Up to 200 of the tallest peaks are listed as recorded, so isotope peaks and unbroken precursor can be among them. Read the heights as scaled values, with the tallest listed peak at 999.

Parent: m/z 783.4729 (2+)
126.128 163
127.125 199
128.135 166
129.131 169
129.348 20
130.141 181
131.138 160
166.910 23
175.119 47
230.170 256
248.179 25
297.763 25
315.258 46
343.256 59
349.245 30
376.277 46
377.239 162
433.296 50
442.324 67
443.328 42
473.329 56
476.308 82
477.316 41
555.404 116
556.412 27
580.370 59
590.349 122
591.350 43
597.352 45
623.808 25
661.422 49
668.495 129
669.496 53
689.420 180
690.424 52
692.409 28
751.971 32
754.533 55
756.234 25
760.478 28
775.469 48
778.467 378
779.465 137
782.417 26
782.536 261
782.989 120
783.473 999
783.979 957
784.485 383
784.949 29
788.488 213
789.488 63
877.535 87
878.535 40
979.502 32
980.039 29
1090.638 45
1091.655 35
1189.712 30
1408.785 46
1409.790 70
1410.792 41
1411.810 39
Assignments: y1 at 376.277; y2 at 433.296; y3 at 580.370; y5 at 778.467; y6 at 877.535; y8 at 1090.638; y9 at 1189.712; b1 at 377.239; b2 at 476.308; b3 at 590.349; b4 at 689.420; b5 at 788.488; a1 at 349.245; a4 at 661.422; p²⁺ at 783.473; tag ion at 230.170; reporter ion at 126.128; reporter ion at 127.125; reporter ion at 128.135; reporter ion at 129.131; reporter ion at 130.141; reporter ion at 131.138; b2 13C at 477.316; b3 13C at 591.350; b4 13C at 690.424; y5 13C at 779.465; p²⁺ 13C at 783.979; p²⁺ 13C2 at 784.485; b5 13C at 789.488; y6 13C at 878.535
Suggested sequence: (tmt)-FVNVVPTFGK(tmt), probability 0.99
PTMs: a TMT 6/10/11-plex tag on the N-terminus and a TMT 6/10/11-plex tag on K10; Formula: C70[13C]8H122N14[15N]2O17; Monoisotopic mass: 1564.9383 Da; Explained intensity: 76%; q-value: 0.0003; Precursor neutral mass: 1564.931 Da

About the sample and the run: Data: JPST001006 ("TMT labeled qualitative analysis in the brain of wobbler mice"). Species sampled: Mus musculus. Sample conditions: material: brain; tmt mix: wobbler and wild type; fraction: 12. Digested with trypsin. Acquisition instrument: Q Exactive.